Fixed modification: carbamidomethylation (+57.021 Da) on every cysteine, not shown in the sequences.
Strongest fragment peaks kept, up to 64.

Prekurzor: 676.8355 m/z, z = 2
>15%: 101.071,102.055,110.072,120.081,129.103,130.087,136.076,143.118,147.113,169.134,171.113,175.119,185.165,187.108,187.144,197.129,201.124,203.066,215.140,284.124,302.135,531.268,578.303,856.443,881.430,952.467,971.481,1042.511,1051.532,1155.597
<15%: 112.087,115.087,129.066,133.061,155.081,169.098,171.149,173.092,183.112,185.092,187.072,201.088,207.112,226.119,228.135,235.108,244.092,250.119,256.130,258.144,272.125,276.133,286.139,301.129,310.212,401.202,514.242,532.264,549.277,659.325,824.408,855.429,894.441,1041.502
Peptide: DSVVAGFQW(ox)ATR
How sure: leaning, 70%
Observed mass: 1351.656 Da
Peak assignments:
| m/z | ion |
|---|---|
| 101.071 | immonium Q |
| 112.087 | immonium R-NH3 |
| 120.081 | immonium F |
| 175.119 | y_1 |
| 203.066 | b_2 |
| 228.135 | internal VAG |
| 276.133 | internal AGF |
| 284.124 | b_3-H2O |
| 302.135 | b_3 |
| 401.202 | b_4 |
| 531.268 | y_4-H2O |
| 549.277 | y_4 |
| 659.325 | y_5-H2O |
| 824.408 | y_6 |
| 881.430 | y_7 |
| 952.467 | y_8 |
| 1051.532 | y_9 |

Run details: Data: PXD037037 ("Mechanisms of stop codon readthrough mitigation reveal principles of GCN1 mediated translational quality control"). Organisms in this study: Caenorhabditis elegans and Homo sapiens. Proteins were digested with trypsin. MS2 spectra: HCD, acquired on Q Exactive HF.